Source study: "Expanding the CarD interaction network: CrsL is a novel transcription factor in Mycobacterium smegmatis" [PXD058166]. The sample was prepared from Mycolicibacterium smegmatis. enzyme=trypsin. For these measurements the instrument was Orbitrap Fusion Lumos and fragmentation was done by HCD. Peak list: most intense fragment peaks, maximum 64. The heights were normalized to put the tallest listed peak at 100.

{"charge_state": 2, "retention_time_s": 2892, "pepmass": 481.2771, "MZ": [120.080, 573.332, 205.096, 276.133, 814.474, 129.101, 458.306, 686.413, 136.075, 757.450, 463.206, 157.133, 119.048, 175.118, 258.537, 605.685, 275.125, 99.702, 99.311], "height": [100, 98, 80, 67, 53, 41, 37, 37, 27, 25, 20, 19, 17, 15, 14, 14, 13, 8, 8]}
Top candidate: FGALDALVR (prob. 99%)
PTMs: none | Theoretical neutral mass: 960.5393 Da | Precursor error: +0.4 ppm | Share of listed intensity explained: 74% | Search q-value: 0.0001 | Taxon: Mycolicibacterium smegmatis | Neutral mass: 960.540 Da
Peaks accounted for:
* 175.118 = y1+ +R
* 458.306 = y4+ +ALV
* 573.332 = y5+ +D
* 686.413 = y6+ +L
* 757.450 = y7+ +A
* 814.474 = y8+ +G
* 205.096 = b2+ +FG
* 276.133 = b3+ +A
* 120.080 = imm(F)